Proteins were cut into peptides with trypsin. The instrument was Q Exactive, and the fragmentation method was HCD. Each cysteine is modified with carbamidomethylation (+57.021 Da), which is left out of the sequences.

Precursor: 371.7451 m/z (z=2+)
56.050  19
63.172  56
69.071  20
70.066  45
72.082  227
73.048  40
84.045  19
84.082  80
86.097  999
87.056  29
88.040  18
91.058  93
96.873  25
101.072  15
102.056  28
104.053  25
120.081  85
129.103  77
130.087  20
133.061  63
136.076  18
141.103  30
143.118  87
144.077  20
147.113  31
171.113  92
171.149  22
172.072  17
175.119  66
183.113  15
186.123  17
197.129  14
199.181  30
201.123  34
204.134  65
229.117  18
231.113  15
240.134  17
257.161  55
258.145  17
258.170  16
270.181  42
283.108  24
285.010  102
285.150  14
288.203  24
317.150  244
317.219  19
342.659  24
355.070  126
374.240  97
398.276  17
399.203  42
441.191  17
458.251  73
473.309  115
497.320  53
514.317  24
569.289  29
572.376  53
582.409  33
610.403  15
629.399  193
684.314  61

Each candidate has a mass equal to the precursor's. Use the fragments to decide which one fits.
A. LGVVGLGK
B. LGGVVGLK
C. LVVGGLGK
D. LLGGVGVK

(A)
How many b and y ions match? 9 for A, 5 for B, 5 for C and 2 for D.

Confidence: high
Labelled peaks: Imm-V = 72.082, Imm-K-NH3 = 84.082, Imm-L/I = 86.097, y1-H2O = 129.103, y1-NH3 = 130.087, a2 = 143.118, y1 = 147.113, b2 = 171.113, y2-H2O = 186.123, y2 = 204.134, b3 = 270.181, y3 = 317.219, y4 = 374.240, y5 = 473.309, y6 = 572.376, y7 = 629.399